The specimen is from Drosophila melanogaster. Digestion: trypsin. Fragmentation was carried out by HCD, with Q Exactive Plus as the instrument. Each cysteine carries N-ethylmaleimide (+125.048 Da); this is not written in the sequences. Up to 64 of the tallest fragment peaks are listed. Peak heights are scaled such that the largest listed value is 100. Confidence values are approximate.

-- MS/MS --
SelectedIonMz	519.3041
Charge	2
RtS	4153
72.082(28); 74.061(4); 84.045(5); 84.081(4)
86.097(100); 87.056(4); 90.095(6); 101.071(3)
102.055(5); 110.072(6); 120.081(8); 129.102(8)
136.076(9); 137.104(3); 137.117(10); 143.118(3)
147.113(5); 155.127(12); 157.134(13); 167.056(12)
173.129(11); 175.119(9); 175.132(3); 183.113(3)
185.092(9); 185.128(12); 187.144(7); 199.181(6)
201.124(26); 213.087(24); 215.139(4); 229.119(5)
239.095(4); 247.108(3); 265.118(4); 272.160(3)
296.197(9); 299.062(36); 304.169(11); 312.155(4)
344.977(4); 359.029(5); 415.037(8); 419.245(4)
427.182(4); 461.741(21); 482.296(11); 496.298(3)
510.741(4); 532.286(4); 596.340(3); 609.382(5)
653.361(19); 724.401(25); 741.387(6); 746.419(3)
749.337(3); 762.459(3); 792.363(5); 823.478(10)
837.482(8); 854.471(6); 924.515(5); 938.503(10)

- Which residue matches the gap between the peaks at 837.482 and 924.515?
  The distance between the peaks is 87.033, which fits the residue mass of serine (S), 87.032.

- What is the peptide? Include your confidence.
  LSLAGNPISR(+10.01), confident, 99%

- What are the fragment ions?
  185.13  y1
272.16  y2
482.30  y4
596.34  y5
724.40  y7
837.48  y8
419.25  y8++
924.52  y9
201.12  b2
653.36  b7
183.11  b2-H2O
296.20  b3-H2O
173.13  a2
86.10  imm. L/I
87.06  imm. N